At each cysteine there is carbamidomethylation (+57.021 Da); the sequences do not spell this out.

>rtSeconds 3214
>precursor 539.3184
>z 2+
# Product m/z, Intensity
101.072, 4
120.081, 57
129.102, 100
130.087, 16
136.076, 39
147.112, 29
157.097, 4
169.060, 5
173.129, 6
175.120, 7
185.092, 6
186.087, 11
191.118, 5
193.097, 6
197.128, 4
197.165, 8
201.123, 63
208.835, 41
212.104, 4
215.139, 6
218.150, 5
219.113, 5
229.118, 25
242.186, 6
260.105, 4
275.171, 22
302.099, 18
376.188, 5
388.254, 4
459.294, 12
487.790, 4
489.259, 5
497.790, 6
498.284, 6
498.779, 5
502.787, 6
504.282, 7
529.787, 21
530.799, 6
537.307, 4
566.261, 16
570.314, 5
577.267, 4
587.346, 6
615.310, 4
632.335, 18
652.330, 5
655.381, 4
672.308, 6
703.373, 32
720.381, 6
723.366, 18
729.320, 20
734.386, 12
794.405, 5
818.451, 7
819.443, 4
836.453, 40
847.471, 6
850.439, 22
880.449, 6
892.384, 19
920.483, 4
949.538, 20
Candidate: KLLADNYIK - secure, 99%
Chemical formula: C50H84N12O14
Bond coverage: 8 of 8
Protein's organism: Liquorilactobacillus hordei
Residues the ladder does not order: none
Explained peaks:
- y1-H2O, 129.102
- y7, 836.453
- immonium Y, 136.076
- y1, 147.112
- y8, 949.538
- y6, 723.366
- y1-NH3, 130.087
- b7, 818.451
- parent-NH3++, 530.799
- b2, 242.186
- y5, 652.330
- y4, 537.307
- b6, 655.381

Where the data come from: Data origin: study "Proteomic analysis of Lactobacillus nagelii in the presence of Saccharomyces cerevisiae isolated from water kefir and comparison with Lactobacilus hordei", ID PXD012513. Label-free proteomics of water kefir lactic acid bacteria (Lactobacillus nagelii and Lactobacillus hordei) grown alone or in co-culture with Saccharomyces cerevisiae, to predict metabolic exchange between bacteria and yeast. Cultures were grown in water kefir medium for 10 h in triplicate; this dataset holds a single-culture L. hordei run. Sample conditions: organism: Liquorilactobacillus hordei; strain: TMW 1.1822; material: whole culture cells; treatment: none (single culture); time: 10 hour; medium: water kefir medium. The sample was digested using trypsin. Spectra from Q Exactive HF, fragmentation method HCD.